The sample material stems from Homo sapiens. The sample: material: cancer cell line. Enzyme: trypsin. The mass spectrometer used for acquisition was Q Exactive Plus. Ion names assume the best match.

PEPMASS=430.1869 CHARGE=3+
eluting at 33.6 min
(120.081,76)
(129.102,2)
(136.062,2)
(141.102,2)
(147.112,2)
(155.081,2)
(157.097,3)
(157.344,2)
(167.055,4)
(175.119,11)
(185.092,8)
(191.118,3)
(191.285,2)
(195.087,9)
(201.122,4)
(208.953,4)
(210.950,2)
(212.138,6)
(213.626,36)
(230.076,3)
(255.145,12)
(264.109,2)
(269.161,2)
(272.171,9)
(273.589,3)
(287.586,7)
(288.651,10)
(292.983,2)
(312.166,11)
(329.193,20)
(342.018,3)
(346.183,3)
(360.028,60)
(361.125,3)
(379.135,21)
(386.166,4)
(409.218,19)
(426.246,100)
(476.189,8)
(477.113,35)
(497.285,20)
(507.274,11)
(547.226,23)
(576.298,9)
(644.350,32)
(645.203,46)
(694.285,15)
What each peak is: 175.119 -> y1, 272.171 -> y2, 329.193 -> y3, 426.246 -> y4, 213.626 -> y4 2+, 497.285 -> y5, 644.350 -> y6, 195.087 -> b2, 477.113 -> b4, 287.586 -> b5 2+, 645.203 -> b6, 255.145 -> y2-NH3, 312.166 -> y3-NH3, 409.218 -> y4-NH3, 264.109 -> b3-H3PO4, 379.135 -> b4-H3PO4, 476.189 -> b5-H3PO4, 547.226 -> b6-H3PO4, 155.081 -> int(PG), 120.081 -> Imm-F
Likeliest peptide: HGS[Phospho]DPAFAPGPR 0.99
Error: -0.7 ppm; Source protein: Protein FAM83H (FAM83H, Q6ZRV2); Residues: 521-532; Species: Homo sapiens; Precursor neutral mass: 1287.539 Da